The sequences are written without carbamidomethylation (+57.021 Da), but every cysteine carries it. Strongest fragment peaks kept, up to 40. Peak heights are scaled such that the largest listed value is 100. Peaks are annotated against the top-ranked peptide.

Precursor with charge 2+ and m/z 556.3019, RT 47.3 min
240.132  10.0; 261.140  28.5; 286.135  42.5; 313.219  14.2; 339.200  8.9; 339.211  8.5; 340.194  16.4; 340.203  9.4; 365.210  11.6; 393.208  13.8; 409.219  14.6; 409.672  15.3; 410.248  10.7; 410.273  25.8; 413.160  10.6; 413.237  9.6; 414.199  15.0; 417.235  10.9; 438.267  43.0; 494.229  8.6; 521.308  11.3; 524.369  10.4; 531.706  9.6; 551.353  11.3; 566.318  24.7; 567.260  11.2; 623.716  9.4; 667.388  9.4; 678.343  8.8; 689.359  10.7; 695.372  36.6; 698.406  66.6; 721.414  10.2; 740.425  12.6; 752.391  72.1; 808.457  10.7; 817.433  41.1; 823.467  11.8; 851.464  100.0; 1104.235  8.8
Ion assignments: y2 261.14 | y4 417.24 | y7 698.41 | b3 286.14 | b4 414.20 | b7 695.37 | b8 752.39 | b9 851.46 | y8-H2O 808.46 | b5-NH3 494.23 | b7-NH3 678.34 | a9 823.47 | int(IQP) 339.20 | int(PLAGV) 438.27 | int(PLAGVI) 551.35
Best match: DGIQPLAGVIE, 99%
Calculated mass: 1110.5921 Da
Precursor error: -2.6 ppm
From protein: Uncharacterized protein (CCNA_00111, A0A0H3C3T1)
Protein's organism: Caulobacter vibrioides
Neutral mass: 1110.589 Da
Order taken from the database: D1-I3, P5-A7, I10-E11

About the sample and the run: Derived from Caulobacter vibrioides NA1000. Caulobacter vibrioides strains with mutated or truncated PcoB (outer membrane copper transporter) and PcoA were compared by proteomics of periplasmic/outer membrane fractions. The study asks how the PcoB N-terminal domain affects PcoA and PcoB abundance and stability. Digestion: trypsin. The data come from timsTOF Pro.